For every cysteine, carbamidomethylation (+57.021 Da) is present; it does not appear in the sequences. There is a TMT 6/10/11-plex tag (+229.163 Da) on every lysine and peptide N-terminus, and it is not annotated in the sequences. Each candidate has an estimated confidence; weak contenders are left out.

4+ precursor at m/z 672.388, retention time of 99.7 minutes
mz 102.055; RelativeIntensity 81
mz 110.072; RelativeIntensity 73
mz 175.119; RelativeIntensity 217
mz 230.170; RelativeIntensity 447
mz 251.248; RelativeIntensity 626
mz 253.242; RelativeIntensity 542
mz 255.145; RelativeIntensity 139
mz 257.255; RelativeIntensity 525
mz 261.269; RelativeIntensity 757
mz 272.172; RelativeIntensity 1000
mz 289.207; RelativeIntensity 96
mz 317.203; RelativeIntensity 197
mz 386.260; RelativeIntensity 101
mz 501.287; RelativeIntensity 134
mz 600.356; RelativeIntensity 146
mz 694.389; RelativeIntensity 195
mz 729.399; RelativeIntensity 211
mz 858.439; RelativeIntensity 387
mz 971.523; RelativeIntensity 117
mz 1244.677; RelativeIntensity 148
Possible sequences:
- SPSVEELPKPQSVRPVPEPR [90%]
Modified residues: only the fixed ones; Molecular formula: C114[13C]8H202N30[15N]2O35; Protein match: Myosin XVIII (MGAL_10B019248, A0A8B6FHP7); Residues: 97-116; Measured neutral mass: 2685.523 Da
Annotated peaks: 272.172 = y2; 230.170 = tag ion; 858.439 = b6; 175.119 = y1; 729.399 = b5; 317.203 = b1; 694.389 = y6; 1244.677 = y11-NH3; 600.356 = b4; 255.145 = y2-NH3; 501.287 = b3; 971.523 = b7; 386.260 = a2; 289.207 = a1; 102.055 = imm. E

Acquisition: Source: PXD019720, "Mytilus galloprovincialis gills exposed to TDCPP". Biological source: Mytilus galloprovincialis. Experimental condition: run type: fraction series; material: gills; mixed conditions: control, solvent control (acetone) and TDCPP 10 µg/L at 7 and 28 days; extract: high pH reversed-phase peptide fraction; fraction: fraction 5. Enzymatic digestion was performed using trypsin. Instrument used: LTQ Orbitrap Elite.